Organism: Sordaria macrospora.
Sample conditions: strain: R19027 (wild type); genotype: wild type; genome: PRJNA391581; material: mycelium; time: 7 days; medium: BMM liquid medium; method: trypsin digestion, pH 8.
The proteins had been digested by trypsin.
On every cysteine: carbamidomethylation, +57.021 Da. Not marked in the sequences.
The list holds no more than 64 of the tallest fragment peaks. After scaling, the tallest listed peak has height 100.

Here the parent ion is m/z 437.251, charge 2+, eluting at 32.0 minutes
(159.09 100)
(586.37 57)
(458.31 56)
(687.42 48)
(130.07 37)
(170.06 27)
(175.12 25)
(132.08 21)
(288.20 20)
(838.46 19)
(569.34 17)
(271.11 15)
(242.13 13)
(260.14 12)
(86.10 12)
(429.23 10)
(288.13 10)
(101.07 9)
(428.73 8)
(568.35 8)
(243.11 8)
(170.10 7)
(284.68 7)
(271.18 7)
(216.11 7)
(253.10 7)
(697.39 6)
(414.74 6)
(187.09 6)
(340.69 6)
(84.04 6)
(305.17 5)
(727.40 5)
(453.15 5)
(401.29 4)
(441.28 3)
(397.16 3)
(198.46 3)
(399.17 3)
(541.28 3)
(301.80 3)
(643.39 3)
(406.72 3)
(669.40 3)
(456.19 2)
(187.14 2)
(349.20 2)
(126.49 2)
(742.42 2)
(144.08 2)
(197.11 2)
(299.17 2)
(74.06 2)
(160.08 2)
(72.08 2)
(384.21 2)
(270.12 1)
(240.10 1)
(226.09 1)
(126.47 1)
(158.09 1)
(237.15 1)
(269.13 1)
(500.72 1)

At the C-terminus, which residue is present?
R = arginine.

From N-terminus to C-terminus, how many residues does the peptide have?
The peptide has 7 residues.

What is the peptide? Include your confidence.
WTQGILR (confident, 99%)

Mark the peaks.
175.12 y1 +R, 288.20 y2 +L, 401.29 y3 +I, 458.31 y4 +G, 586.37 y5 +Q, 687.42 y6 +T, 288.13 b2 +WT, 158.09 y1-NH3, 271.18 y2-NH3, 441.28 y4-NH3, 569.34 y5-NH3, 669.40 y6-H2O, 270.12 b2-H2O, 399.17 b3-NH3, 456.19 b4-NH3, 260.14 a2, 428.73 precursor-NH3 2+, 299.17 QGI internal, 74.06 imm T, 84.04 imm Q-NH3, 86.10 imm L/I, 101.07 imm Q, 159.09 imm W

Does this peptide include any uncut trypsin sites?
No site was missed.

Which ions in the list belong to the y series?
y1, y2, y3, y4, y5 and y6.

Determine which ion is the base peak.
Ion: imm W. m/z: 159.09. Corresponds to the immonium ion of tryptophan.